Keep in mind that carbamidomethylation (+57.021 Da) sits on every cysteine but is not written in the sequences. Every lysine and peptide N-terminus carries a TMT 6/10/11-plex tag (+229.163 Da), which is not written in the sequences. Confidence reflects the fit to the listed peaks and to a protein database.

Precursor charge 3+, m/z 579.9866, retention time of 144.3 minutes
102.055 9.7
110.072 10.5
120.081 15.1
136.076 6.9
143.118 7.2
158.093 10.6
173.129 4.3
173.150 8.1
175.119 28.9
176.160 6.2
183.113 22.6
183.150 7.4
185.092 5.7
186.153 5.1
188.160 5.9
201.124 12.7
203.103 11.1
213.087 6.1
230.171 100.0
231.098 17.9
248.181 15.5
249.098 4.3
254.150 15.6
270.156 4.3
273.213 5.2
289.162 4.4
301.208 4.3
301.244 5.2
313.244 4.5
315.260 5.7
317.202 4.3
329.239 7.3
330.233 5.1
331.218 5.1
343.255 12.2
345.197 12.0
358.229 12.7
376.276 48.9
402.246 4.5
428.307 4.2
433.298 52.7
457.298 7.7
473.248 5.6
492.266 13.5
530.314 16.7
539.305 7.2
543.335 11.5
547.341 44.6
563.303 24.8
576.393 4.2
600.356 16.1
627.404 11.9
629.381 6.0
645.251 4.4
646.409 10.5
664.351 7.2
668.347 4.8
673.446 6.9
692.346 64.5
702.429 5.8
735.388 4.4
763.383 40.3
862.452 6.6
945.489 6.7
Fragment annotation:
mz,ion
376.276,y1 +K
433.298,y2 +G
547.341,y3 +N
646.409,y4 +V
345.197,b1 +D
492.266,b2 +F
563.303,b3 +A
692.346,b4 +E
763.383,b5 +A
862.452,b6 +V
530.314,y3-NH3
629.381,y4-NH3
945.489,b7-H2O
317.202,a1
664.351,a4
735.388,a5
173.129,int. VT-CO
183.113,int. VT-H2O
201.124,int. VT
203.103,int. TE-CO
213.087,int. TE-H2O
231.098,int. TE
102.055,imm. E
120.081,imm. F
230.171,intact tag
Peptide candidates:
1. DFAEAVTEVNGK (very strong, 99%)
Explained intensity: 65%
Neutral mass: 1736.938 Da
Residues whose order the peaks leave open: T7-E8

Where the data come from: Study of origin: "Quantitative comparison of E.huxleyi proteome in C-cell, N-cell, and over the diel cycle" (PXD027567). The sample material stems from Emiliania huxleyi. The protease here was trypsin. Measured on Q Exactive HF (HCD).